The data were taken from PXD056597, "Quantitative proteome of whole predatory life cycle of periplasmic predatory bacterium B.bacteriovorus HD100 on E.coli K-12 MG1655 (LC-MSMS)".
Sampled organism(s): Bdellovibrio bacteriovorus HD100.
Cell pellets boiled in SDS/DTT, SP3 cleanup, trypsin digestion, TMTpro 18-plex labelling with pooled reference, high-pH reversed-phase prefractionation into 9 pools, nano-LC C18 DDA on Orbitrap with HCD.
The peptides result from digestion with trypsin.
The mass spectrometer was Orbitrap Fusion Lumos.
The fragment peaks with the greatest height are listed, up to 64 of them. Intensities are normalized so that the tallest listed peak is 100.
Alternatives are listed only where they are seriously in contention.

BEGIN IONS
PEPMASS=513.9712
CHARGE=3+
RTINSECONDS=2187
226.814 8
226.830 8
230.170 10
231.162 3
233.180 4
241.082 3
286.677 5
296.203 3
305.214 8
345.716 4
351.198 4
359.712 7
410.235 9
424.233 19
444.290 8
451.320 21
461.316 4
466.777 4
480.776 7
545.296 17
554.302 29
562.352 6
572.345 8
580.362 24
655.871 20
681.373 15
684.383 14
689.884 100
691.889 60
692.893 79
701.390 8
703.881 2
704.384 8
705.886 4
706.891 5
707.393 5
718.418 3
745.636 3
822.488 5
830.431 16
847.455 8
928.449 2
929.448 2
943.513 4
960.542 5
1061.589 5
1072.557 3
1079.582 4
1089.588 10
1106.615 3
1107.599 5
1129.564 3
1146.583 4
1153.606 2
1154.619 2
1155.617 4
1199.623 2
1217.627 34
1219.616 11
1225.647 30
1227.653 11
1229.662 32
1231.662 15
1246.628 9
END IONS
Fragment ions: 451.32 y1 +K(+304.21); 580.36 y2 +E; 822.49 y4 +EI; 1079.58 y6 +QE; 461.32 b1 +(+304.21)-R; 231.16 b1^2; 718.42 b3 +QE; 359.71 b3^2; 847.46 b4 +E; 424.23 b4^2; 960.54 b5 +I; 480.78 b5^2; 1089.59 b6 +E; 545.30 b6^2; 562.35 y2-H2O; 1061.59 y6-H2O; 572.35 b2-NH3; 286.68 b2-NH3^2; 701.39 b3-NH3; 351.20 b3-NH3^2; 830.43 b4-NH3; 943.51 b5-NH3; 1072.56 b6-NH3; 305.21 intact tag
ID: (+304.21)-RQEEIEK(+304.21) (prob. 0.99)
Molecular formula: C54[13C]14H116N14[15N]4O21; Calculated monoisotopic mass: 1538.8914 Da; Intensity explained: 26%; Bonds covered: 5 of 6; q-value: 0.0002; Observed mass: 1538.892 Da; Stretches of unproven order: Q2-E3